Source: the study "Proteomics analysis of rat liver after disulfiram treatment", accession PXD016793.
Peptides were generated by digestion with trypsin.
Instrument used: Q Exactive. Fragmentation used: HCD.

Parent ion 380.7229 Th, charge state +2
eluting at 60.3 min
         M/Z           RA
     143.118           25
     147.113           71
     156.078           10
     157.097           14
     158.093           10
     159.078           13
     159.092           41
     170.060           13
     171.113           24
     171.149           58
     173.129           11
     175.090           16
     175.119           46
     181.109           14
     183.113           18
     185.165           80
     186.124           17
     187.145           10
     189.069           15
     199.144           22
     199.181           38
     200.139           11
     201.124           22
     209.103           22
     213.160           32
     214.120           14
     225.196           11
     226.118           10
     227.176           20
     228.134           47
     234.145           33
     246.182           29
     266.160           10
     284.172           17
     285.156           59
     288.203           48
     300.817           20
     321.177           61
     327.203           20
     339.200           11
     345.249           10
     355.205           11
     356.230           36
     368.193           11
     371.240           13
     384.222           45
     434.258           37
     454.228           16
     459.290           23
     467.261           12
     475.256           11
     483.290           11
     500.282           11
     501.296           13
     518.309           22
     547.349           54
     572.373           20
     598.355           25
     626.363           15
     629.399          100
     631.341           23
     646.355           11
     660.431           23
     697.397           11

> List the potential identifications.
MGINVVK, probability 0.99

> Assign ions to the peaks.
629.40 -> y6 | 147.11 -> y1 | 246.18 -> y2 | 459.29 -> y4 | 572.37 -> y5 | 189.07 -> b2 | 345.25 -> y3

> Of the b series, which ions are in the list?
b2.

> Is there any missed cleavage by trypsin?
It has none.